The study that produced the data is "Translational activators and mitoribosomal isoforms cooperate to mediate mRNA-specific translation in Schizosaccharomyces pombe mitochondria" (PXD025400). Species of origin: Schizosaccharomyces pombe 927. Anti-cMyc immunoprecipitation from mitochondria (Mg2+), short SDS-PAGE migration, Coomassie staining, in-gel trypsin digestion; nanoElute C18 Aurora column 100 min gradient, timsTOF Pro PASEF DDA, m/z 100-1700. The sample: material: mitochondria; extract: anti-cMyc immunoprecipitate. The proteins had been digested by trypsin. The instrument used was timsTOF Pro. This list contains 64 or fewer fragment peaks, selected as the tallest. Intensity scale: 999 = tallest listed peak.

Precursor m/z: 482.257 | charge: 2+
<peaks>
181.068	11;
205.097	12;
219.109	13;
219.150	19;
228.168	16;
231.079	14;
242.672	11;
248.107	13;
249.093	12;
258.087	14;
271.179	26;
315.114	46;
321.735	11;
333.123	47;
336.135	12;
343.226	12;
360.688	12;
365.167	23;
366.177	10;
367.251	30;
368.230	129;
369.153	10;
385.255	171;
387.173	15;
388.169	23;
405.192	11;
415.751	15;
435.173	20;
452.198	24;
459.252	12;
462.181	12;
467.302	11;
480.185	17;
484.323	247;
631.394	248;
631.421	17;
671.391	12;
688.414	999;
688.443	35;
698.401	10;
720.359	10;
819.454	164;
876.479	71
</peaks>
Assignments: int(GF) 205.097 | a3 248.107 | b3-18 258.087 | y2-17 271.179 | b4-18 315.114 | b4 333.123 | int(MGF) 336.135 | y3-17 368.230 | y3 385.255 | a5 452.198 | b5-18 462.181 | y4-17 467.302 | b5 480.185 | y4 484.323 | y5 631.394 | y6-17 671.391 | y6 688.414 | y7 819.454 | y8 876.479
Assignment: SGMGFVPLR
How sure: 99%
Mods: none | Chemical formula: C43H70N12O11S | Theoretical neutral mass: 962.5008 Da | Explained intensity: 86% | Cleavages seen: 6 of 8 | Protein: Uncharacterized alpha-1,2-galactosyltransferase C637.06 (SPAC637.06, P78817) | Protein positions: 274-282 | Species: Schizosaccharomyces pombe | Order taken from the database: P7-R9